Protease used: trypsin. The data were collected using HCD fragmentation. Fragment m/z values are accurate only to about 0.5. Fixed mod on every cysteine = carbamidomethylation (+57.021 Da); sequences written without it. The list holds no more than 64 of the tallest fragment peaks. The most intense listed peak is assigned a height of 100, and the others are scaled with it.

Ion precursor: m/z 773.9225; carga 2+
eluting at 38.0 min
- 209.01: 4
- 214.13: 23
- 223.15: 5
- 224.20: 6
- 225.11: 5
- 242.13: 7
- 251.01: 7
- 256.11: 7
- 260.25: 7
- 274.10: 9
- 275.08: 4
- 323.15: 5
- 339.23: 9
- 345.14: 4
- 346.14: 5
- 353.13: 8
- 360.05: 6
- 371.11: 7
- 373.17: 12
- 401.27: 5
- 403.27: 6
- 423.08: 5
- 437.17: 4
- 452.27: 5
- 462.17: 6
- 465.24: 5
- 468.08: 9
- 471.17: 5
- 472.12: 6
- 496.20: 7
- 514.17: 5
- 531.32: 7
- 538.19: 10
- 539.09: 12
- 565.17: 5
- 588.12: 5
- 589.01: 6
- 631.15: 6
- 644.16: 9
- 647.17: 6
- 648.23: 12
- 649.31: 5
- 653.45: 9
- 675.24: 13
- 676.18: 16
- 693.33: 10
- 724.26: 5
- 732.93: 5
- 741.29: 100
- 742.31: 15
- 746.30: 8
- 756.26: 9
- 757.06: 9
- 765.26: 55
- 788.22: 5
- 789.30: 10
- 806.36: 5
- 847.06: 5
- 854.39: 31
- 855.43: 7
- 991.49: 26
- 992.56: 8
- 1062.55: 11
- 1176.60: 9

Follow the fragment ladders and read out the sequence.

Converting the precursor at m/z 773.9225 (2+) to neutral mass gives 1545.830 Da.

With water plus a proton (19.018) as the starting point, the y ladder from the C-terminus reads:
y 403.27: +384.25 = a gap, left open
y 531.32: +128.05 = K/Q
y 644.16: +112.84 = L/I
y 741.29: +97.13 = P
y 854.39: +113.10 = L/I
y 991.49: +137.10 = H
y 1062.55: +71.06 = A
y 1176.60: +114.05 = N
Delta (MH+ - last y): 370.24 = a gap, left open

b series read N-terminus first; origin at a proton (1.007):
b2 242.13: +241.12 = possibly K/Q + L/I
b3 371.11: +128.98 = E
b 693.33: +322.22 = a gap, left open
b 806.36: +113.03 = L/I

Sequence with mass gaps: [241.12 Da]ENAHLPL(K/Q)[384.25 Da]. I and L are not distinguished.

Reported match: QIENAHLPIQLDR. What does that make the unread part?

241.12 Da is QI, whose residues add up to 241.143.
384.25 Da is LDR, whose residues add up to 384.212.
Total: 1545.826 Da calculated, 1545.830 Da from the precursor.

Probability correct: 99%
Peak labels: y3 403.27; y4 531.32; y5 644.16; y6 741.29; y7 854.39; y8 991.49; y8(2+) 496.20; y9 1062.55; y10 1176.60; y11(2+) 653.45; b2 242.13; b3 371.11; b6 693.33; b7 806.36; y4-17 514.17; y6-17 724.26; b2-18 224.20; b3-18 353.13; b4-17 468.08; b5-18 538.19; b5-17 539.09; b6-18 675.24; b6-17 676.18; b7-18 788.22; b7-17 789.30; a2 214.13; parent-18(2+) 765.26; y6 M+1 742.31; y7 M+1 855.43; y8 M+1 992.56